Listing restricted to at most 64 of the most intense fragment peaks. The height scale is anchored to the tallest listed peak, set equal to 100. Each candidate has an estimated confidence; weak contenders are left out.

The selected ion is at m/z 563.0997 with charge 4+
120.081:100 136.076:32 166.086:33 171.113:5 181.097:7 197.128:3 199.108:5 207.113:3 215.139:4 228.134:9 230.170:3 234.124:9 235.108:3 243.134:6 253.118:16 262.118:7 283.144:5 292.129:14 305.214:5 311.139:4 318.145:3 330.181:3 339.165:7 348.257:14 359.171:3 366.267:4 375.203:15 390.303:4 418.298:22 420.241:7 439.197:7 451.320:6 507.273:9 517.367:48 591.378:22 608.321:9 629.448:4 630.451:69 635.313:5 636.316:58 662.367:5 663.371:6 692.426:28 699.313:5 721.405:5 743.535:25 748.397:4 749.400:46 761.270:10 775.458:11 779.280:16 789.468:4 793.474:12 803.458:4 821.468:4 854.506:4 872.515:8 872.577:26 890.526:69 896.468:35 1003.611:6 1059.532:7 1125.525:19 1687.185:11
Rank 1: (+304.21)-LVLLELNFLPTTGT(-18.01)K(+304.21) (prob. 0.85); else anything else (prob. 0.15)
Theoretical neutral mass: 2248.3692 Da; Error: +0.2 ppm; Intensity explained: 55%; Bond coverage: 11 of 14; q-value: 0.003; Taxon: Rattus norvegicus; Precursor neutral mass: 2248.370 Da
What each peak is:
* 120.081 = immonium F
* 171.113 = internal PT-CO
* 181.097 = internal PT-H2O
* 199.108 = internal PT
* 215.139 = internal LE-CO
* 228.134 = internal LN
* 234.124 = internal NF-CO
* 243.134 = internal LE
* 262.118 = internal NF
* 305.214 = cleaved tag
* 375.203 = internal LNF
* 390.303 = a1
* 418.298 = b1
* 451.320 = y1
* 517.367 = b2
* 591.378 = y3
* 630.451 = b3
* 692.426 = y4
* 743.535 = b4
* 775.458 = y5-H2O
* 793.474 = y5
* 872.515 = y6-H2O
* 872.577 = b5
* 890.526 = y6
* 1003.611 = y7

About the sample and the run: Organism(s): Rattus norvegicus. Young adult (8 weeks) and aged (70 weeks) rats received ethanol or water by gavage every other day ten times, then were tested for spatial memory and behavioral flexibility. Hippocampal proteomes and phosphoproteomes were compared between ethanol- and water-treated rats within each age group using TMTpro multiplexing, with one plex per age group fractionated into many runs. The sample: material: hippocampus; time: aged (70 weeks old at start); tmt mix: ethanol gavage and water gavage rats; fraction: 1. The protein sample was treated with trypsin for digestion. Instrument: Q Exactive HF.